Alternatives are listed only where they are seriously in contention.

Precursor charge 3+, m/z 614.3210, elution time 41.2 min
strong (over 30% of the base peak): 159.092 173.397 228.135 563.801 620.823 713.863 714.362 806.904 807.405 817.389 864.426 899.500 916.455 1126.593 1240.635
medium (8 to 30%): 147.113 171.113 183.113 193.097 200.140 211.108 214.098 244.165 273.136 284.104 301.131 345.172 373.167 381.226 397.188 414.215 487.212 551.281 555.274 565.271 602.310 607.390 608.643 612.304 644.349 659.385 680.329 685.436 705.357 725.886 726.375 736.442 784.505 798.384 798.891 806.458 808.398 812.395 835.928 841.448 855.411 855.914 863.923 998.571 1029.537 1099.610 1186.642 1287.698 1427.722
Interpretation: GIGYYTSTVYEIIHPK, 99%
Modified residues: none
Monoisotopic mass: 1839.9407 Da
Share of listed intensity explained: 27%
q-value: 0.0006
Protein: Histidine--tRNA ligase (hisS, A0A0D8FTV4)
Location: 282-297
Taxon: Ferrimicrobium acidiphilum
Observed mass: 1839.941 Da
Residues the ladder does not order: G1-I2
What each peak is:
mz,ion
147.11,y1
171.11,b2
200.14,a3
228.14,b3
244.17,y2
381.23,y3
607.39,y5
608.64,parent-NH3(3+)
644.35,y11(2+)
725.89,y12(2+)
736.44,y6
798.89,y13-NH3(2+)
807.41,y13(2+)
835.93,y14(2+)
899.50,y7
998.57,y8
1099.61,y9
1186.64,y10
1287.70,y11

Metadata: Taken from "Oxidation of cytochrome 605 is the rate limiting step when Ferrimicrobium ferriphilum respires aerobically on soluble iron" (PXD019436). The biological material was derived from Ferrimicrobium acidiphilum DSM 19497. Experimental condition: run type: fraction series; strain: DSM 19497; material: cells; fraction: basic reverse phase fraction 03. Enzyme: trypsin. Setup: Orbitrap Fusion, HCD.